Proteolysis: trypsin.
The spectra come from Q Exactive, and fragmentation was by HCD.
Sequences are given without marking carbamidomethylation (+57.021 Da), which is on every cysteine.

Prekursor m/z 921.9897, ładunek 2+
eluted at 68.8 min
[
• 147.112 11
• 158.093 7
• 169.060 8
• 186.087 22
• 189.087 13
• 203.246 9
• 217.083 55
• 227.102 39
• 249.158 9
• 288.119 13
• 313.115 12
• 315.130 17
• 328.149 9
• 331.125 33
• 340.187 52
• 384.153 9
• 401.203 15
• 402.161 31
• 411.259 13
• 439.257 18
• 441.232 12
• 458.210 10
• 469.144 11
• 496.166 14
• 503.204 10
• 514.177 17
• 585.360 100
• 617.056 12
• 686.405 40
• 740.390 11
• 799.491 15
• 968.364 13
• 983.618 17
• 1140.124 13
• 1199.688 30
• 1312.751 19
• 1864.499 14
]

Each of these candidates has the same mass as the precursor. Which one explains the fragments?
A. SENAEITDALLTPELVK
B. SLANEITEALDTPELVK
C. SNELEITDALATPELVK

A, SENAEITDALLTPELVK. The b and y ions that match come to 10 for A, 3 for B and 4 for C.

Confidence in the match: 99%
Ions assigned: 147.11 -> y1, 158.09 -> NA-CO internal, 186.09 -> NA internal, 189.09 -> a2, 217.08 -> b2, 227.10 -> PE internal, 288.12 -> TDA internal, 313.12 -> b3-H2O, 315.13 -> ENA internal, 328.15 -> TPE internal, 331.13 -> b3, 340.19 -> PEL internal, 384.15 -> b4-H2O, 401.20 -> ITDA internal, 402.16 -> b4, 439.26 -> PELV internal, 441.23 -> LTPE internal, 514.18 -> b5-NH3, 585.36 -> y5, 686.41 -> y6, 799.49 -> y7, 983.62 -> y9, 1199.69 -> y11, 1312.75 -> y12